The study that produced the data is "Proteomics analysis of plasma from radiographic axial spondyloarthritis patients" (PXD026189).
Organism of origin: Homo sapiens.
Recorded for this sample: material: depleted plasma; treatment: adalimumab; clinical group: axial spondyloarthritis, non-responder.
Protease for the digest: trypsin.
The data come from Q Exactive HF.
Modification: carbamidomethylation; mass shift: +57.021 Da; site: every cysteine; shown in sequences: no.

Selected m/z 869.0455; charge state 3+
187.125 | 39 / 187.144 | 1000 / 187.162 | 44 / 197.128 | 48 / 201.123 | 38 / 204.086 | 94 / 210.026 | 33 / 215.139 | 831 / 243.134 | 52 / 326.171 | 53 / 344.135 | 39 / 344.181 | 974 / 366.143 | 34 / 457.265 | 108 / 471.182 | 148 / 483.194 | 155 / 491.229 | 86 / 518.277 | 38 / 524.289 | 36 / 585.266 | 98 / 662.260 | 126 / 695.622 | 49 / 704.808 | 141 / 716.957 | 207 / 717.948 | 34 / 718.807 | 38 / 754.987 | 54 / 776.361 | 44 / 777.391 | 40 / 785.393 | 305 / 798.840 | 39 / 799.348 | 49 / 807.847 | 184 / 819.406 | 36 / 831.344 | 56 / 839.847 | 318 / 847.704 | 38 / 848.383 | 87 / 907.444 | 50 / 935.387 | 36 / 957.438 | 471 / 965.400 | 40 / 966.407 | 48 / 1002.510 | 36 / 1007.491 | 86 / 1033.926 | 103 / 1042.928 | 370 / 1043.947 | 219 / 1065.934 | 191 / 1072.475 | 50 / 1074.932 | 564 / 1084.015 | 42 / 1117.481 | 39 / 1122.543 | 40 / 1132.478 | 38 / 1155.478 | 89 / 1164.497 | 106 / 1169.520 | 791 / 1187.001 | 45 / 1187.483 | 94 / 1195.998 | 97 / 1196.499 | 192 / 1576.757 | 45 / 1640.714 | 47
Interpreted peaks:
y4	524.289
y6 +FN	785.393
y8 +GD	957.438
y9 +D	1072.475
y10 +P	1169.520
y10^2	585.266
y19^2	1074.932
y21^2 +EI	1195.998
b2 +TL	215.139
b3 +E	344.181
b4 +I	457.265
y19-64^2	1042.928
y19-18^2	1065.934
y21-18^2	1187.001
y21-17^2	1187.483
b2-18	197.128
b3-18	326.171
a2	187.144
LE internal	243.134
y21^2 isotope	1196.499
ID: TLEIPGNSDPNM[+15.9949]IPDGDFNSYVR plus a calcium ion in place of two protons (+37.947 Da), site not determined
P(correct): 0.40
Alternatives: something unlisted, 0.60
Measured neutral mass: 2604.115 Da